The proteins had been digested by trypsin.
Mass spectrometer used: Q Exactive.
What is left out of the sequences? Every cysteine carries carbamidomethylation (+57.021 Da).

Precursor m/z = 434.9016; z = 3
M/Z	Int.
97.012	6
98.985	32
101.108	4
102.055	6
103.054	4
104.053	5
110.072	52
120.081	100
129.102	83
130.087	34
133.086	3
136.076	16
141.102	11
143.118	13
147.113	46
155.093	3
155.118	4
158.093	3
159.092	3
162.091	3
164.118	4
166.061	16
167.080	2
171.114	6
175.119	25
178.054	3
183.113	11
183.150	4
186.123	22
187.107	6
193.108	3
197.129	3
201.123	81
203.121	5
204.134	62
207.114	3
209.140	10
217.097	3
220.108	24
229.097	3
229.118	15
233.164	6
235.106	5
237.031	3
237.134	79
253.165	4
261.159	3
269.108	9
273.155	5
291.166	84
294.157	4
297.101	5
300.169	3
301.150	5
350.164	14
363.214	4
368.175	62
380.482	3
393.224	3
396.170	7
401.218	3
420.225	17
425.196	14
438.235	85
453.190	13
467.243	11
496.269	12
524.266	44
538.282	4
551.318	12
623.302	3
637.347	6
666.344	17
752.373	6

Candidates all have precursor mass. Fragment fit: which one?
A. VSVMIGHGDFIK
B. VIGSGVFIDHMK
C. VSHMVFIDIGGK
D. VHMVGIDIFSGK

Candidate D, VHMVGIDIFSGK. The b and y ion matches total 3 for A, 1 for B, 4 for C and 12 for D.

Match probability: 0.99
Ion assignments: 101.108 imm K | 104.053 imm M | 110.072 imm H | 120.081 imm F | 129.102 y1-H2O | 130.087 y1-NH3 | 143.118 internal GI-CO | 147.113 y1 | 171.114 internal GI | 186.123 y2-H2O | 187.107 y2-NH3 | 201.123 internal ID-CO | 204.134 y2 | 207.114 internal FS-CO | 209.140 a2 | 217.097 internal FS-H2O | 229.118 internal ID | 233.164 internal IF-CO | 235.106 internal FS | 237.134 b2 | 261.159 internal IF | 269.108 internal HM | 273.155 y3-H2O | 291.166 y3 | 350.164 b3-H2O | 368.175 b3 | 420.225 y4-H2O | 425.196 internal HMVG | 438.235 y4 | 467.243 b4 | 496.269 a5 | 524.266 b5 | 551.318 y5 | 637.347 b6 | 666.344 y6 | 752.373 b7